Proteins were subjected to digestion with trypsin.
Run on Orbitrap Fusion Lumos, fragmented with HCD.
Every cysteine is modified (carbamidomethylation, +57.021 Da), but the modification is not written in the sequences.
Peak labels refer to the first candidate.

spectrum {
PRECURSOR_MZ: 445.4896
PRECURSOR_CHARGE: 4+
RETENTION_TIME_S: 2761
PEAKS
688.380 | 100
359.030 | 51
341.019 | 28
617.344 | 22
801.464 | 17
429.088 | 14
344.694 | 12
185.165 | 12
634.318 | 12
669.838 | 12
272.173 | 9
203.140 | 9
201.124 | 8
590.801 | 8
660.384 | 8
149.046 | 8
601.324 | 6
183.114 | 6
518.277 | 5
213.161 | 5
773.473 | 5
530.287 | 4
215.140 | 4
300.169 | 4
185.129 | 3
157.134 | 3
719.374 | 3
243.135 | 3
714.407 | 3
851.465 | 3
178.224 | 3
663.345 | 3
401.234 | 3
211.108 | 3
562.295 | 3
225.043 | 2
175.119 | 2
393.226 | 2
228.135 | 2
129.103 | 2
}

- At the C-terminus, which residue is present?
  Residue: arginine (R).

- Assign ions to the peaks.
  175.119 -> y1, 185.165 -> a2, 213.161 -> b2, 393.226 -> y3, 530.287 -> y4, 562.295 -> y10++, 590.801 -> y11++, 601.324 -> y5, 634.318 -> y12++, 669.838 -> y13++, 714.407 -> y6, 719.374 -> y14++, 851.465 -> y7

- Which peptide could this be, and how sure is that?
  VLEVASGSGQHIAHFAR (confidence 99%)

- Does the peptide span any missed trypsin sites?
  Count: 0.

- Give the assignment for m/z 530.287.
  The annotation at m/z 530.287 is y4, which stands for the last 4 residues (HFAR), charge 1+.

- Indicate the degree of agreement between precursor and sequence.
  Computed m/z 445.4879, giving +3.9 ppm error.